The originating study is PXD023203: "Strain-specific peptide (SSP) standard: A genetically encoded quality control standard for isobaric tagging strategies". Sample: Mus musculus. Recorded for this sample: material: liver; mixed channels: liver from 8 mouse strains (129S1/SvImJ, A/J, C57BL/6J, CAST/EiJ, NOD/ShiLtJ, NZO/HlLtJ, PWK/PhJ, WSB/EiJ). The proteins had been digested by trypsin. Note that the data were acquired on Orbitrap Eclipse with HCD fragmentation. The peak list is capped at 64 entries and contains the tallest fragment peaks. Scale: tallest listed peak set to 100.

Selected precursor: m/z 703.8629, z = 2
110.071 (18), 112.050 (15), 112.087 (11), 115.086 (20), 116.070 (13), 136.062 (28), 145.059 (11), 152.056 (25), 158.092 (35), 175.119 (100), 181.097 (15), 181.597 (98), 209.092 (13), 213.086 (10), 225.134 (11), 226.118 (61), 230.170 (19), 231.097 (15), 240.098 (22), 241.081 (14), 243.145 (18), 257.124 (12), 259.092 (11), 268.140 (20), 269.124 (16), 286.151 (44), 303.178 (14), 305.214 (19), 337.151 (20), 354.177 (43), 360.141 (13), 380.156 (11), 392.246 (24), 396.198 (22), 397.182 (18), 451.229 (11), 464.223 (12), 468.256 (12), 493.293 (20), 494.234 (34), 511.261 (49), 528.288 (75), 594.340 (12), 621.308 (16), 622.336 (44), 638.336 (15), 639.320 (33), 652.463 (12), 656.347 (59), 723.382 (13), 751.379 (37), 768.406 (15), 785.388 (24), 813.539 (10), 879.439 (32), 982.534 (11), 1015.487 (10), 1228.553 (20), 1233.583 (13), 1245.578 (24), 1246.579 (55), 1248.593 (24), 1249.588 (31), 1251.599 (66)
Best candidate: (tmtpro)-STEEQPQQR
Confidence: 99%
Alternative assignments: none close
Modified residues: a TMTpro tag on the N-terminus | Mass error: -0.7 ppm | Explained intensity: 43% | Cleavages seen: 7 of 8 | Species: Mus musculus | Neutral mass: 1405.711 Da | Cleavage: one end was not made by the enzyme
Interpreted peaks: 112.087 is R-17 immonium, 158.092 is y1-17, 175.119 is y1, 286.151 is y2-17, 303.178 is y2, 305.214 is intact tag, 354.177 is internal QPQ, 360.141 is internal TEE, 392.246 is b1, 493.293 is b2, 511.261 is y4-17, 528.288 is y4, 594.340 is a3, 622.336 is b3, 639.320 is y5-17, 656.347 is y5, 723.382 is a4, 751.379 is b4, 785.388 is y6, 879.439 is b5, 1015.487 is y8